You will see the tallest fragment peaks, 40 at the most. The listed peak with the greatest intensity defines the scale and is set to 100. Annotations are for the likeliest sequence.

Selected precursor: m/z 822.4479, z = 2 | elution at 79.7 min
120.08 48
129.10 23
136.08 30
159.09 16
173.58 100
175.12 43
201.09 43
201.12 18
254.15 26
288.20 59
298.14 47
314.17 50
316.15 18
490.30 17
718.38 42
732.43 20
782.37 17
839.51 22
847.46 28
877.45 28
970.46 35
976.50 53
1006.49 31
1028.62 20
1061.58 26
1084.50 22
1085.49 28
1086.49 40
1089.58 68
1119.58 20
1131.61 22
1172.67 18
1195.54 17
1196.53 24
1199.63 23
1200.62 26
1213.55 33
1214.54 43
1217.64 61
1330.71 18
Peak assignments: {"y1 +R": 175.12, "y2 +L": 288.20, "y4 +TT": 490.30, "y6 +EI": 732.43, "y7 +D": 847.46, "y8 +E": 976.50, "y9 +L": 1089.58, "y10 +Q": 1217.64, "y11 +I": 1330.71, "b2 +AE": 201.09, "b3 +L": 314.17, "y10-H2O": 1199.63, "y10-NH3": 1200.62}
Peptide call: AELIQLEDEITTLR (confidence 0.99)
Mods: none | Molecular formula: C71H122N18O26 | Calculated mass: 1642.8778 Da | Precursor mass error: +2.1 ppm | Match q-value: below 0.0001 | Species: Mus musculus

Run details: The origin of the sample is Mus musculus. Conditions of this sample: material: lacrimal gland; strain: NOR/LtJ (NOD-derived); health: Sjögren's disease model (dry eye); time: 38 weeks of age; extract: urea lysate, S-Trap tryptic digest. Digestion protease: trypsin. Fragmentation was carried out by HCD, with Orbitrap Fusion ETD as the instrument.